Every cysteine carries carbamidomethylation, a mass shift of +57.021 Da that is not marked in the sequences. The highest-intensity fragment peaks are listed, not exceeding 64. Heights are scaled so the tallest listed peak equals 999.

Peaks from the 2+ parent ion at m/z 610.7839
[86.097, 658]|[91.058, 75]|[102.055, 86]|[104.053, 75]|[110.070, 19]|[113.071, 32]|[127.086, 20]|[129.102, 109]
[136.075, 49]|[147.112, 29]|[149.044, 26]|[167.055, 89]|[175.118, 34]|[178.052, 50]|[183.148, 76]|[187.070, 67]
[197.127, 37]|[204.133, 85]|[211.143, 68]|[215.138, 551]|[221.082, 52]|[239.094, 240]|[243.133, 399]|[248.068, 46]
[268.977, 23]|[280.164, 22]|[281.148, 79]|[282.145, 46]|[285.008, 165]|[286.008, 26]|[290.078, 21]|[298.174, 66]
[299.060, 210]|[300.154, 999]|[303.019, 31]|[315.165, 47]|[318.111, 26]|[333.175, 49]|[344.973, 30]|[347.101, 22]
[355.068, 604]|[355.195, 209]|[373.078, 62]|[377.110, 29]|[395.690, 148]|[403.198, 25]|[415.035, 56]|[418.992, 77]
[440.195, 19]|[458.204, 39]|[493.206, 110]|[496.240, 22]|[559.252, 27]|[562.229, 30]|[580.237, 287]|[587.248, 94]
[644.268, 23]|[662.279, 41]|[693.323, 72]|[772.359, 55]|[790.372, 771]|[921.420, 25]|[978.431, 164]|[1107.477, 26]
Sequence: LEGMPLSCEGK, very high
Modifications: only the fixed ones; Formula: C50H85N13O18S2; Monoisotopic mass: 1219.5577 Da; Mass error: -3.6 ppm; Explained intensity: 69%; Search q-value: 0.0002; Order not shown by the fragments: none
Peak annotations: immonium L/I at 86.097, immonium E at 102.055, immonium M at 104.053, y1-18 at 129.102, y1 at 147.112, int PL-28 at 183.148, int EG at 187.070, y2 at 204.133, int PL at 211.143, a2 at 215.138, b2 at 243.133, int SC at 248.068, int PLS-18 at 280.164, b3-18 at 282.145, int CE at 290.078, int PLS at 298.174, b3 at 300.154, y3-18 at 315.165, int EGM at 318.111, y3 at 333.175, int CEG at 347.101, int SCE at 377.110, y7(2+) at 395.690, int PLSC at 458.204, y4 at 493.206, y5-18 at 562.229, y5 at 580.237, int PLSCE at 587.248, int PLSCEG at 644.268, y6 at 693.323, y7-18 at 772.359, y7 at 790.372, y8 at 921.420, y9 at 978.431, y10 at 1107.477

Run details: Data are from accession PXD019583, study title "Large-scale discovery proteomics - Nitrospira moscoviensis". Organism: Nitrospira moscoviensis. The enzyme used for digestion was trypsin. The mass spectrometer used for acquisition was Q Exactive.